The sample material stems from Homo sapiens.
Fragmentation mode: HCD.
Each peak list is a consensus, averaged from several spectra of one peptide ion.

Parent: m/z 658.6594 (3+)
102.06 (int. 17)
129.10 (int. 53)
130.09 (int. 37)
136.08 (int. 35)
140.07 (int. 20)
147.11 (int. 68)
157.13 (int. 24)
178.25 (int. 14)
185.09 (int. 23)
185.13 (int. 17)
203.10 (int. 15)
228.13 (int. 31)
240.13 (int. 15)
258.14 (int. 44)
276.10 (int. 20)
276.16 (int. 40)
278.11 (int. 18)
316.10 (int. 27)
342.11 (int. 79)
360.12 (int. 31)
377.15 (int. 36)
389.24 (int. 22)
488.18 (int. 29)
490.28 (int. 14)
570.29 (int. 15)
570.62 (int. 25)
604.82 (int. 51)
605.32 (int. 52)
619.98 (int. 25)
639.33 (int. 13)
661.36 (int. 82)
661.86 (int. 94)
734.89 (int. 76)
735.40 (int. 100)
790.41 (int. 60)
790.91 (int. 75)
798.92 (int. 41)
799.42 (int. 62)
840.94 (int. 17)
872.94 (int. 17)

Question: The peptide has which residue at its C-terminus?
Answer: K, lysine.

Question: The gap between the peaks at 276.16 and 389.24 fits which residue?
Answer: The observed gap, 113.08, agrees with the residue mass of leucine or isoleucine (L/I), 113.08.

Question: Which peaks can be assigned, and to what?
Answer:
- 147.11: y_1 +K
- 276.16: y_2 +E
- 389.24: y_3 +L
- 639.33: y_5 +SY
- 490.28: y_8++ +RLA
- 604.82: y_10++ +ND
- 661.36: y_11++ +L
- 734.89: y_12++ +F
- 798.92: y_13++ +Q
- 129.10: y_1-H2O
- 130.09: y_1-NH3
- 258.14: y_2-H2O
- 790.41: y_13-NH3++
- 360.12: b_3-H2O
- 488.18: b_4-H2O
- 102.06: a_1
- 203.10: a_2
- 157.13: int(LA-CO)
- 185.13: int(LA)
- 228.13: int(LN)
- 276.10: int(M[Oxidation]Q)
- 377.15: int(TM[Oxidation]Q)
- 136.08: Y immonium
- 605.32: y_10++ M+1
- 661.86: y_11++ M+1
- 735.40: y_12++ M+1
- 790.91: y_13-NH3++ M+1
- 799.42: y_13++ M+1

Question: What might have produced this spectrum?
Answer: ETM[Oxidation]QFLNDRLASYLEK
Reliability: 99%

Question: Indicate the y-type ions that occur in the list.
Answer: y1, y2, y3, y5, y8, y10, y11, y12 and y13.

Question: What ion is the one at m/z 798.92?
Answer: Identity of m/z 798.92: y_13++ - the last 13 residues (QFLNDRLASYLEK), charge 2+.

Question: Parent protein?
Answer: Keratin, type I cuticular Ha1 (KRT31, Q15323), residues 58 to 73 (other genes whose proteins hold it: 4).